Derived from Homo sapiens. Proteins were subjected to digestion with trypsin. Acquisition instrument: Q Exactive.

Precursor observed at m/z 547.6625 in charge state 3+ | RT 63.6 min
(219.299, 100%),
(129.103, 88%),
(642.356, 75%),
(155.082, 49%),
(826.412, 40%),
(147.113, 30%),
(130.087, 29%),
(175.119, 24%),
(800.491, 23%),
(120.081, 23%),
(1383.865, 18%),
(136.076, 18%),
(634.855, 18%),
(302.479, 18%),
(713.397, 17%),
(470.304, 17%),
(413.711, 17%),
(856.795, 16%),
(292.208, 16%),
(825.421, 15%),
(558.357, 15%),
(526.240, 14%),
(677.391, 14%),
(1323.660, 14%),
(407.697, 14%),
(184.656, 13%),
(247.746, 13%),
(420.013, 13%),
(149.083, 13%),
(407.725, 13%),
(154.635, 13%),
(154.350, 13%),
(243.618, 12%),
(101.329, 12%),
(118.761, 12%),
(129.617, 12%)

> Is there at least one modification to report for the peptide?
Nope.

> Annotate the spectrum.
y1-18: 129.10
y1-17: 130.09
y1: 147.11
b4: 470.30
y5: 558.36
b12^2+: 634.86
b6: 642.36
b7: 713.40
y7: 800.49

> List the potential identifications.
SRLLGDAKELANILK (high, 99%)

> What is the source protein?
Transforming growth factor-beta-induced protein ig-h3 (TGFBI, Q15582), residues 556 to 570.

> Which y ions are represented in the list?
y1, y5 and y7.